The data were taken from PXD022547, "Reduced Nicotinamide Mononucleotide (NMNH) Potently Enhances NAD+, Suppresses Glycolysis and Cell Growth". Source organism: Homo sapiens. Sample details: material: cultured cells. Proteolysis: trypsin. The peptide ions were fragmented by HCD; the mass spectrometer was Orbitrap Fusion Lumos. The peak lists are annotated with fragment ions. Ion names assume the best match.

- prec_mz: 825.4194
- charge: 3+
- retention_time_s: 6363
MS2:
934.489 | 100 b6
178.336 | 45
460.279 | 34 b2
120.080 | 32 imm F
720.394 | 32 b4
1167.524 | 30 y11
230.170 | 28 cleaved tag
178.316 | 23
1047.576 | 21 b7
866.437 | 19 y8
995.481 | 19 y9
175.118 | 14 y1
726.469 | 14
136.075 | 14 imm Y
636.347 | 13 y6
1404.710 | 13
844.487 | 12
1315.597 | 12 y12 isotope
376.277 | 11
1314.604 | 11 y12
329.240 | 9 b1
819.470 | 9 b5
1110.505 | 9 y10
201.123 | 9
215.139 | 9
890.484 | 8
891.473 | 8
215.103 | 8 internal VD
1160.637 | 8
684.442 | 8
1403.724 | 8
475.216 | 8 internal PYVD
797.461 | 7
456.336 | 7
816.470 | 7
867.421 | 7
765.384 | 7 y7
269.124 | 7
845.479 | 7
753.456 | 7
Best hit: [TMT6plex]-VMPYVDILFGN[Deamidated]ETEAATFAR (confidence 99%)
Modifications: a TMT 6/10/11-plex tag on the N-terminus and deamidation on N11; Chemical formula: C110[13C]4H173N24[15N]O34S; Share of listed intensity explained: 65%; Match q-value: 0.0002; Residues whose order the peaks leave open: P3-Y4, A15-A19